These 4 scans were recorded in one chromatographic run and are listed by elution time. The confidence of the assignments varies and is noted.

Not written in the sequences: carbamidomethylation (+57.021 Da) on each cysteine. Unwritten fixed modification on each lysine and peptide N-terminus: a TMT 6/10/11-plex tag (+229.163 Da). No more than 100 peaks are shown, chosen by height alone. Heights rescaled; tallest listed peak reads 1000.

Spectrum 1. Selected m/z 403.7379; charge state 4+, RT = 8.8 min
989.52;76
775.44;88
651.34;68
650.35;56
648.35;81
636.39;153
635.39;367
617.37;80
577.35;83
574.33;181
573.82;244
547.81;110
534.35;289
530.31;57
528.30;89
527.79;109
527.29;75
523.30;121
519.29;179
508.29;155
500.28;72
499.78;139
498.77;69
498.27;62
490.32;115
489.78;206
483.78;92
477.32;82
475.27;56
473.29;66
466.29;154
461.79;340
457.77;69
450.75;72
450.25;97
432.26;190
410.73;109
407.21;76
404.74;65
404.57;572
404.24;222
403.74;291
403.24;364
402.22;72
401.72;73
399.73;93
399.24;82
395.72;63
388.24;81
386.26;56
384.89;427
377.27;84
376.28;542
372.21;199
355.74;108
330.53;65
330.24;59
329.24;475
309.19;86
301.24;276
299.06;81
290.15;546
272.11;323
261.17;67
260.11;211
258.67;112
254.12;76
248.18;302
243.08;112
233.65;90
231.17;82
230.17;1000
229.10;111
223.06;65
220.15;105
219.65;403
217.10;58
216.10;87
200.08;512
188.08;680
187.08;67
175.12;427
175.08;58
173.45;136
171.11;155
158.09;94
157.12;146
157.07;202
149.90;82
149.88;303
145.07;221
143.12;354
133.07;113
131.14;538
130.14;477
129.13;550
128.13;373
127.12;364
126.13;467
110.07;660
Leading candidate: VHTNRPTSNK - medium, 80% or none of these - very low, 20%
Assigned peaks:
110.07	Imm-H
126.13	reporter ion
127.12	reporter ion
128.13	reporter ion
129.13	reporter ion
130.14	reporter ion
131.14	reporter ion
230.17	cleaved tag
231.17	cleaved tag iso1
233.65	b2++
301.24	a1
329.24	b1
376.28	y1
388.24	y5++
399.24	precursor-H2O++++
410.73	b5-NH3++
457.77	y6-NH3++
466.29	b2
473.29	y2-NH3
490.32	y2
523.30	y7++
573.82	y8++
574.33	y8++ iso1
577.35	y3
775.44	y5

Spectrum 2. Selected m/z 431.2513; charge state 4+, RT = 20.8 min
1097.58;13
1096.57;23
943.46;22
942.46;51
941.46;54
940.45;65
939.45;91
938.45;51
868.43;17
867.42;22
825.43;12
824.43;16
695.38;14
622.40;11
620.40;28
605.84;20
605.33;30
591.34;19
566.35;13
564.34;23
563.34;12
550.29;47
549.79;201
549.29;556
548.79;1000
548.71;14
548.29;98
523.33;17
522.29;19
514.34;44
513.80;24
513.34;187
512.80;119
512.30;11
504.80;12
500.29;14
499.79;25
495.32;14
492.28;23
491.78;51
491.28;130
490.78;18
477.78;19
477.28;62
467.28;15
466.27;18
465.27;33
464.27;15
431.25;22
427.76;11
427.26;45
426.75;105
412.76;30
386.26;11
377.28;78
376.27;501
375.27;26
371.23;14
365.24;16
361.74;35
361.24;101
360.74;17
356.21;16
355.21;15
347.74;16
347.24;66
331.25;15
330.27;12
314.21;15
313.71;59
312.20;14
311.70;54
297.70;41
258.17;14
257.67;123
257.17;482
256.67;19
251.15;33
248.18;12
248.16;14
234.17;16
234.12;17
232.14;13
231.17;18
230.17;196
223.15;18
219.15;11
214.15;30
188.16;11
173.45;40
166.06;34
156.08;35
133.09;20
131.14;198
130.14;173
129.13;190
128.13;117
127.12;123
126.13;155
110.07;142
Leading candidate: no peptide assigned

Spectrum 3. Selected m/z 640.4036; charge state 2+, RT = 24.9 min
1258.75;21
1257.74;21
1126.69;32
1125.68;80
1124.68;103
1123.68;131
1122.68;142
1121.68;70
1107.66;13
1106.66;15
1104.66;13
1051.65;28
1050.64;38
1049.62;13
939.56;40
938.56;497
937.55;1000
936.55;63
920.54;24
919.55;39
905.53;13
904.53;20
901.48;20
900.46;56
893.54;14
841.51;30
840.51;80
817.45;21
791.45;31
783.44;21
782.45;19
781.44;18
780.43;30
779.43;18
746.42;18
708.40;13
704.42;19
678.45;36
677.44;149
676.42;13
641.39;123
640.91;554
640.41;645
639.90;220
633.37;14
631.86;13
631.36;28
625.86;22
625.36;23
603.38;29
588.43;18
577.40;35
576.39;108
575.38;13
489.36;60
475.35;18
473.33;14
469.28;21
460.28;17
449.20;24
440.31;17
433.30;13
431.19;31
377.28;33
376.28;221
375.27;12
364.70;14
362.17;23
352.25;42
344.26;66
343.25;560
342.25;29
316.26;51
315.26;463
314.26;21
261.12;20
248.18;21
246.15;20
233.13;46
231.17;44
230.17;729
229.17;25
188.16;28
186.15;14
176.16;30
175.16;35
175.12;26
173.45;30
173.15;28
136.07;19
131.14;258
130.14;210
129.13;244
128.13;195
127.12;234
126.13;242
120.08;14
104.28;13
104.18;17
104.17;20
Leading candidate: IPYTSIK - fairly high, 90%
Assigned peaks:
126.13	reporter ion
127.12	reporter ion
128.13	reporter ion
129.13	reporter ion
130.14	reporter ion
131.14	reporter ion
136.07	Imm-Y
230.17	cleaved tag
231.17	cleaved tag iso1
233.13	int. PY-CO
261.12	int. PY
315.26	a1
316.26	a1 iso1
343.25	b1
344.26	b1 iso1
362.17	int. PYT
376.28	y1
377.28	y1 iso1
440.31	b2
449.20	int. PYTS
460.28	y6-H2O++
469.28	y6++
489.36	y2
575.38	a3
576.39	y3
577.40	y3 iso1
603.38	b3
676.42	a4
677.44	y4
704.42	b4
791.45	b5
840.51	y5
841.51	y5 iso1
904.53	b6
905.53	b6 iso1
919.55	y6-H2O
920.54	y6-NH3
937.55	y6
938.56	y6 iso1
939.56	y6 iso2

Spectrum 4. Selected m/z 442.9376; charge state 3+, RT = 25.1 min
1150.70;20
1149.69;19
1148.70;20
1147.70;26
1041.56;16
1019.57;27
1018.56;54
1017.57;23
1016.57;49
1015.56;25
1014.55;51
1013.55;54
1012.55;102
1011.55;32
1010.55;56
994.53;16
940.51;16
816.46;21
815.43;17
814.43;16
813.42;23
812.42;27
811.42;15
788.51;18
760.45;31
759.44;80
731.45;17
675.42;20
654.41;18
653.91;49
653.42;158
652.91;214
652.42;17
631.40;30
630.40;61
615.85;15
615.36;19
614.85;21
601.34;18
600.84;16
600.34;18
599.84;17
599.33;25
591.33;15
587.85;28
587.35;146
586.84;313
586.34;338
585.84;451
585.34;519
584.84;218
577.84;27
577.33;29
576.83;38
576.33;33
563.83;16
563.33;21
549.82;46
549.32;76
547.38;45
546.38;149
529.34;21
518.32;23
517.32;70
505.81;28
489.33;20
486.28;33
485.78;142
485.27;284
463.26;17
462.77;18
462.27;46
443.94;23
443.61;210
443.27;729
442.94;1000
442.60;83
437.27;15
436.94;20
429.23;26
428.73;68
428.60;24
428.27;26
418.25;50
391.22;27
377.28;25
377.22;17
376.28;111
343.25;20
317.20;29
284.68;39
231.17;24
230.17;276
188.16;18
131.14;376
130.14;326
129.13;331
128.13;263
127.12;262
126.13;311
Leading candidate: unknown

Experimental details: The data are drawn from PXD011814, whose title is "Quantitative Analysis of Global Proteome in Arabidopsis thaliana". Derived from Arabidopsis thaliana. Quantitative proteomics of Arabidopsis thaliana seedlings comparing the gr1 mutant with wild type. Samples were TMT 6-plex labelled, pooled and fractionated by high pH reverse-phase HPLC, so each run is one fraction of the mixed sample. Conditions of this sample: material: seedling. The proteins were cleaved with trypsin. Run on Q Exactive, fragmented with HCD.